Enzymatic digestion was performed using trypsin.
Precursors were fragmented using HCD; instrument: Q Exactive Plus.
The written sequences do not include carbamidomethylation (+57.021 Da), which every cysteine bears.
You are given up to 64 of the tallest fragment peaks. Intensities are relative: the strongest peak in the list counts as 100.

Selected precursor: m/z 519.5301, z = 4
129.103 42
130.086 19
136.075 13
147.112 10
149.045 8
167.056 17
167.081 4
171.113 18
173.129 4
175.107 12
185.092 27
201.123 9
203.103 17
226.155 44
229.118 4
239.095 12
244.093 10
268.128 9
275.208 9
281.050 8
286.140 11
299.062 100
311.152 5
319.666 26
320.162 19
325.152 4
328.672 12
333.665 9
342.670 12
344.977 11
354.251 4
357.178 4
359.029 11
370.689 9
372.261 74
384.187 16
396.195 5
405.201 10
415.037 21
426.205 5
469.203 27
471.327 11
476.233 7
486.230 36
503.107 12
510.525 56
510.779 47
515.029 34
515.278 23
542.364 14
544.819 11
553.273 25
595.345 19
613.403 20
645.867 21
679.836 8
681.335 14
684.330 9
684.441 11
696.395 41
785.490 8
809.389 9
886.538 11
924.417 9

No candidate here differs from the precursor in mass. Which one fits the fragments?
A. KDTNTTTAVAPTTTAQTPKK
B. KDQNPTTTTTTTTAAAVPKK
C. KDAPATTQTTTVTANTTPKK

B.

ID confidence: 99%
Peak annotations: 147.112 y1, 275.208 y2, 372.261 y3, 471.327 y4, 542.364 y5, 613.403 y6, 684.441 y7, 785.490 y8, 886.538 y9, 544.819 y11^2+, 595.345 y12^2+, 645.867 y13^2+, 696.395 y14^2+, 486.230 b4, 684.330 b6, 342.670 b6^2+, 129.103 y1-H2O, 130.086 y1-NH3, 354.251 y3-H2O, 469.203 b4-NH3, 333.665 b6-H2O^2+, 384.187 b7-H2O^2+, 515.029 parent-H2O^4+, 515.278 parent-NH3^4+, 405.201 int(TTTT)